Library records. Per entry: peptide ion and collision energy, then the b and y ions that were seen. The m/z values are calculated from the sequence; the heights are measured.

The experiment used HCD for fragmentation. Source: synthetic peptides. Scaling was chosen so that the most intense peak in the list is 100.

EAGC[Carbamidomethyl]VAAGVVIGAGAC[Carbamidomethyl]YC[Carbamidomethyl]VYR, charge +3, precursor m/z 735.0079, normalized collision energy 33
picco 175.119 int. 56 [y1]
picco 201.087 int. 13 [b2]
picco 258.108 int. 8 [b3]
picco 496.210 int. 43 [y7 2+]
picco 560.239 int. 29 [y9 2+]
picco 588.245 int. 35 [b6]
picco 659.282 int. 24 [b7]
picco 716.303 int. 100 [b8]
picco 815.372 int. 76 [b9]
picco 914.440 int. 69 [b10]
picco 1027.524 int. 53 [b11]
picco 1084.546 int. 10 [b12]

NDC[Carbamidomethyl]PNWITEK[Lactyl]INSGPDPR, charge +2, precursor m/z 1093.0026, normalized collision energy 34
picco 175.119 int. 12 [y1]
picco 230.077 int. 4 [b2]
picco 272.172 int. 100 [y2]
picco 541.273 int. 2 [y5]
picco 628.305 int. 2 [y6]
picco 643.323 int. 1 [y11 2+]
picco 742.348 int. 6 [y7]
picco 855.432 int. 5 [y8]
picco 1055.548 int. 5 [y9]
picco 1184.591 int. 4 [y10]
picco 1285.638 int. 16 [y11]
picco 1398.722 int. 7 [y12]
picco 1584.802 int. 3 [y13]
picco 1795.897 int. 2 [y15]

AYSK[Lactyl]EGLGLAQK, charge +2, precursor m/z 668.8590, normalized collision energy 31
picco 147.113 int. 72 [y1]
picco 235.108 int. 60 [b2]
picco 275.171 int. 39 [y2]
picco 315.203 int. 11 [y6 2+]
picco 346.208 int. 22 [y3]
picco 408.235 int. 1 [y8 2+]
picco 459.293 int. 2 [y4]
picco 508.293 int. 6 [y9 2+]
picco 516.314 int. 50 [y5]
picco 551.809 int. 5 [y10 2+]
picco 629.398 int. 17 [y6]
picco 651.298 int. 8 [b5]
picco 686.420 int. 100 [y7]
picco 815.462 int. 96 [y8]
picco 821.404 int. 9 [b7]
picco 878.425 int. 2 [b8]
picco 991.509 int. 6 [b9]
picco 1015.578 int. 19 [y9]
picco 1062.547 int. 3 [b10]
picco 1102.610 int. 56 [y10]

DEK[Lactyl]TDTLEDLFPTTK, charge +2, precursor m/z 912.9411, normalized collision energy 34
picco 147.113 int. 7 [y1]
picco 245.077 int. 12 [b2]
picco 248.160 int. 16 [y2]
picco 349.208 int. 8 [y3]
picco 445.193 int. 38 [b3]
picco 446.261 int. 100 [y4]
picco 546.241 int. 5 [b4]
picco 593.329 int. 22 [y5]
picco 661.268 int. 1 [b5]
picco 706.413 int. 9 [y6]
picco 762.315 int. 3 [b6]
picco 789.365 int. 2 [b13 2+]
picco 821.440 int. 10 [y7]
picco 875.399 int. 2 [b7]
picco 950.483 int. 12 [y8]
picco 1004.442 int. 1 [b8]
picco 1063.567 int. 9 [y9]
picco 1164.615 int. 9 [y10]
picco 1279.642 int. 14 [y11]
picco 1380.689 int. 15 [y12]

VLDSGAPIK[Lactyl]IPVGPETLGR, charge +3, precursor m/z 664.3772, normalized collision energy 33
picco 175.119 int. 10 [y1]
picco 213.160 int. 10 [b2]
picco 232.140 int. 2 [y2]
picco 328.187 int. 4 [b3]
picco 336.687 int. 2 [y6 2+]
picco 446.272 int. 5 [y4]
picco 463.259 int. 14 [y9 2+]
picco 477.269 int. 3 [b9 2+]
picco 543.277 int. 12 [b6]
picco 575.315 int. 2 [y5]
picco 640.330 int. 3 [b7]
picco 672.367 int. 11 [y6]
picco 729.389 int. 46 [y7]
picco 753.414 int. 6 [b8]
picco 828.457 int. 10 [y8]
picco 925.510 int. 100 [y9]
picco 953.530 int. 5 [b9]
picco 1038.594 int. 11 [y10]
picco 1238.710 int. 3 [y11]

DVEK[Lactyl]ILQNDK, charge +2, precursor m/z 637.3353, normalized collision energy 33
picco 147.113 int. 19 [y1]
picco 215.103 int. 43 [b2]
picco 262.140 int. 18 [y2]
picco 344.145 int. 11 [b3]
picco 376.183 int. 46 [y3]
picco 465.766 int. 4 [y7 2+]
picco 504.241 int. 36 [y4]
picco 530.288 int. 2 [y8 2+]
picco 544.261 int. 29 [b4]
picco 564.283 int. 2 [b9 2+]
picco 617.325 int. 100 [y5]
picco 657.345 int. 7 [b5]
picco 730.409 int. 83 [y6]
picco 770.429 int. 2 [b6]
picco 930.525 int. 39 [y7]
picco 1059.568 int. 40 [y8]

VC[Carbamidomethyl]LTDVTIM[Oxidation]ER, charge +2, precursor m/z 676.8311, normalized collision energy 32
picco 175.119 int. 100 [y1]
picco 260.106 int. 6 [b2]
picco 304.162 int. 5 [y2]
picco 451.197 int. 9 [y3]
picco 564.281 int. 9 [y4]
picco 665.329 int. 49 [y5]
picco 688.333 int. 4 [b6]
picco 764.397 int. 34 [y6]
picco 879.424 int. 32 [y7]
picco 980.472 int. 95 [y8]
picco 1093.556 int. 39 [y9]

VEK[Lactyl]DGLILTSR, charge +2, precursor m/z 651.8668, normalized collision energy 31
picco 175.119 int. 16 [y1]
picco 229.118 int. 32 [b2]
picco 262.151 int. 12 [y2]
picco 363.199 int. 26 [y3]
picco 429.234 int. 20 [b3]
picco 476.283 int. 48 [y4]
picco 537.811 int. 33 [y9 2+]
picco 544.261 int. 1 [b4]
picco 589.367 int. 25 [y5]
picco 601.283 int. 1 [b5]
picco 602.333 int. 2 [y10 2+]
picco 702.451 int. 9 [y6]
picco 714.367 int. 2 [b6]
picco 759.472 int. 30 [y7]
picco 874.499 int. 100 [y8]
picco 940.535 int. 1 [b8]
picco 1074.615 int. 45 [y9]
picco 1203.658 int. 6 [y10]

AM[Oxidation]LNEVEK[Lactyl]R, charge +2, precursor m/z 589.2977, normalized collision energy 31
picco 175.119 int. 83 [y1]
picco 219.080 int. 100 [b2]
picco 332.164 int. 17 [b3]
picco 375.235 int. 25 [y2]
picco 423.719 int. 1 [y6 2+]
picco 446.207 int. 4 [b4]
picco 502.242 int. 2 [b8 2+]
picco 504.278 int. 35 [y3]
picco 553.779 int. 6 [y8 2+]
picco 575.249 int. 11 [b5]
picco 603.346 int. 40 [y4]
picco 674.318 int. 9 [b6]
picco 732.389 int. 32 [y5]
picco 803.360 int. 17 [b7]
picco 846.432 int. 81 [y6]
picco 959.516 int. 64 [y7]